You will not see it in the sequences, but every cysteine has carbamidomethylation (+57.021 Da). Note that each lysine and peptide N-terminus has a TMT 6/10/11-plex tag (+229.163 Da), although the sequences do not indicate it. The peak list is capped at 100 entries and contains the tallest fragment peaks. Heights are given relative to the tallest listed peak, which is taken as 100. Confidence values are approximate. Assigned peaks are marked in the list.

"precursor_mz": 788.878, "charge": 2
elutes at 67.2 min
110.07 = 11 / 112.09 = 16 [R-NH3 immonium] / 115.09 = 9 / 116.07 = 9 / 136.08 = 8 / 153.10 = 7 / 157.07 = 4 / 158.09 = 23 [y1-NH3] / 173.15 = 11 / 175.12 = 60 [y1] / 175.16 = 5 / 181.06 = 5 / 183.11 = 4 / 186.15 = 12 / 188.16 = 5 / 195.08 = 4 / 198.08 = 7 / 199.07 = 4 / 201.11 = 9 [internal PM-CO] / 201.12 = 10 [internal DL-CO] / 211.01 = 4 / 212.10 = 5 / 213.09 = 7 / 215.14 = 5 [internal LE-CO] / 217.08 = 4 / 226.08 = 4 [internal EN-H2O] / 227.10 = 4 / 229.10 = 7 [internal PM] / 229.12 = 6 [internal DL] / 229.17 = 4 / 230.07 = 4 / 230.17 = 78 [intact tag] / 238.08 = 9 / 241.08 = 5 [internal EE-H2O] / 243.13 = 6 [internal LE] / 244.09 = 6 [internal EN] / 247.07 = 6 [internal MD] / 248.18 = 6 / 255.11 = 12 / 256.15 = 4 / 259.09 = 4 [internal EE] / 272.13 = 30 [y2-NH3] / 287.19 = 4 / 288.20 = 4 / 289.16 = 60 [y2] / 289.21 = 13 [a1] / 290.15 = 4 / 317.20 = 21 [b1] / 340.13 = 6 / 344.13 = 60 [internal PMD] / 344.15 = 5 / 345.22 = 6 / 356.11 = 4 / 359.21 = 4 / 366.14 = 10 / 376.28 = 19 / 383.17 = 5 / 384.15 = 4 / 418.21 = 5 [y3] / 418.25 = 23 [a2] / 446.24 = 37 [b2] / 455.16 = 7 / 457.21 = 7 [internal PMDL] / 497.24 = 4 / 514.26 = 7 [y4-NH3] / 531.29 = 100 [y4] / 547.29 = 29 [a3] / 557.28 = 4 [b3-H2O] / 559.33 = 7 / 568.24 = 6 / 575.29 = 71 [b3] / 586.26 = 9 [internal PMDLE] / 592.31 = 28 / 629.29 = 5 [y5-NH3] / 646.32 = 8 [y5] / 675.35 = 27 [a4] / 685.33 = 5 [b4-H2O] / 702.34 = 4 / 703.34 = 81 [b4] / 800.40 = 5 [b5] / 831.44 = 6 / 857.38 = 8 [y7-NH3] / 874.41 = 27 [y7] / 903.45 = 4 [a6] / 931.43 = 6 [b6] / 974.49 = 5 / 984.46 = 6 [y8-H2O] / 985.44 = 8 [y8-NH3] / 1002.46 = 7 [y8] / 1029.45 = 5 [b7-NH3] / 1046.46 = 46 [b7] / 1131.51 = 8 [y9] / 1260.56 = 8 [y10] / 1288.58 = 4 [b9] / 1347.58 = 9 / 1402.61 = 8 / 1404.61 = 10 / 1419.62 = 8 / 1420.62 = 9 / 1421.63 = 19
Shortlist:
* SEEQPMDLENR	99%
Chemical formula: C61[13C]4H106N17[15N]O25S
Theoretical neutral mass: 1575.7402 Da
Intensity explained: 73%
Bond coverage: 10 of 10
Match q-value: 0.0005
From protein: Remodeling and spacing factor 1 (RSF1, Q96T23)
Position in protein: 255-265
Order taken from the database: none

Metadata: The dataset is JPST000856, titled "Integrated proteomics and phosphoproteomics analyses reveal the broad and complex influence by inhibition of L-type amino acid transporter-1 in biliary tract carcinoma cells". The sample material stems from Homo sapiens. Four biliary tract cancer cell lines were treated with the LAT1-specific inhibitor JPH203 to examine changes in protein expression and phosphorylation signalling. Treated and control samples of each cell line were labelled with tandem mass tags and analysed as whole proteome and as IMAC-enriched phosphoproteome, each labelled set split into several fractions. Conditions of this sample: strain: KKU-055; material: biliary tract cancer cells; extract: whole proteome. Proteins were cut into peptides with trypsin. The mass spectrometer was Q Exactive.